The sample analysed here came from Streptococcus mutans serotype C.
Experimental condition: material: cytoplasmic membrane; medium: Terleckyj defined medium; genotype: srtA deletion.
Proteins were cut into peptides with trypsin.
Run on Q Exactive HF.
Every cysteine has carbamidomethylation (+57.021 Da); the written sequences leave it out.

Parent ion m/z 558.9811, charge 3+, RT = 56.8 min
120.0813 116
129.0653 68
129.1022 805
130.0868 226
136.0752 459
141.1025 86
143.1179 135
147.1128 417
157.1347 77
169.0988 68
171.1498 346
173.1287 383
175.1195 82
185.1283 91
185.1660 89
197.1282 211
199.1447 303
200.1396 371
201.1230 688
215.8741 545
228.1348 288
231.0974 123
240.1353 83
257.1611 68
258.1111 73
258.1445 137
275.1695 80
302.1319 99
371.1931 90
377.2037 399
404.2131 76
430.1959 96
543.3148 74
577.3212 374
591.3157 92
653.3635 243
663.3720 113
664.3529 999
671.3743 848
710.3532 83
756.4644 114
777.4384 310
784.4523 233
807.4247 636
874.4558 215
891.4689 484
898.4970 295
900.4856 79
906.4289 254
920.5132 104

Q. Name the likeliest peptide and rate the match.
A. KIATEAGINLSSLTQ[Deamidated]K 85%

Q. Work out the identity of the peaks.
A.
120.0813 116 unassigned
129.0653 68 int AG
129.1022 805 y1-18
130.0868 226 y1-17
136.0752 459 unassigned
141.1025 86 unassigned
143.1179 135 unassigned
147.1128 417 y1
157.1347 77 int IA-28
169.0988 68 unassigned
171.1498 346 unassigned
173.1287 383 int LS-28
175.1195 82 unassigned
185.1283 91 int IA
185.1660 89 unassigned
197.1282 211 unassigned
199.1447 303 unassigned
200.1396 371 int IN-28
201.1230 688 int LS
215.8741 545 unassigned
228.1348 288 int IN
231.0974 123 int TE
240.1353 83 unassigned
257.1611 68 unassigned
258.1111 73 int EAG
258.1445 137 y2-18
275.1695 80 unassigned
302.1319 99 unassigned
371.1931 90 int EAGI
377.2037 399 y3
404.2131 76 unassigned
430.1959 96 unassigned
543.3148 74 b5
577.3212 374 y5
591.3157 92 unassigned
653.3635 243 b7-18
663.3720 113 unassigned
664.3529 999 y6
671.3743 848 b7
710.3532 83 unassigned
756.4644 114 a8
777.4384 310 y7
784.4523 233 b8
807.4247 636 unassigned
874.4558 215 y8-17
891.4689 484 y8
898.4970 295 b9
900.4856 79 unassigned
906.4289 254 unassigned
920.5132 104 unassigned

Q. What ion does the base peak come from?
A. The signal at m/z 664.3529 is annotated y6: the last 6 residues (SSLTQK), charge 1+.

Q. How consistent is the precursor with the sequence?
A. Since the calculated m/z is 558.9806, the error works out to +0.9 ppm.

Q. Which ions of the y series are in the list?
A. y1, y3, y5, y6, y7 and y8.

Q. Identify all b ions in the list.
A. b5, b7, b8 and b9.